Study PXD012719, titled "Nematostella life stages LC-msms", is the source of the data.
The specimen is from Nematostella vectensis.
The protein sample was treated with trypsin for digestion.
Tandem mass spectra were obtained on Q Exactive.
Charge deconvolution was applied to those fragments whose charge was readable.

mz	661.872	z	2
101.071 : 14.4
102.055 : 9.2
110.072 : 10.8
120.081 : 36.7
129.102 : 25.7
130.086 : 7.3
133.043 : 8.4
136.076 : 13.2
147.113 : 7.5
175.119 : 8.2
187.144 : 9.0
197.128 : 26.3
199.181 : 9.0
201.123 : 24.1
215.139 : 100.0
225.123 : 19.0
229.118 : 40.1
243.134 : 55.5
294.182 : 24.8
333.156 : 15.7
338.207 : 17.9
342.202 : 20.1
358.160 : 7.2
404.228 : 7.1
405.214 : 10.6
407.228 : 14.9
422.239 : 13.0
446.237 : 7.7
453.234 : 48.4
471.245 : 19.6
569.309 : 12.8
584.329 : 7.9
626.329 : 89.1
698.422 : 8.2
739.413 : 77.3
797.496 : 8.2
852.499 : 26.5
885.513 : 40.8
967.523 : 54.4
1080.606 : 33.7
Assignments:
147.113,y1
294.182,y2
422.239,y3
569.309,y4
626.329,y5
739.413,y6
852.499,y7
967.523,y8
1080.606,y9
243.134,b2
471.245,b4
584.329,b5
129.102,y1-H2O
130.086,y1-NH3
404.228,y3-H2O
405.214,y3-NH3
225.123,b2-H2O
338.207,b3-H2O
453.234,b4-H2O
102.055,a1
215.139,a2
201.123,int(LD-CO)
229.118,int(LD)
333.156,int(GFQ)
342.202,int(LLD)
446.237,int(IGFQ)
101.071,imm(Q)
120.081,imm(F)
Proposed peptides:
  ELLDIIGFQFK | confident
Mods: none | Theoretical neutral mass: 1321.7282 Da | Bond coverage: 9 of 10 | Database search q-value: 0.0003 | Observed mass: 1321.729 Da | Order taken from the database: E1-L2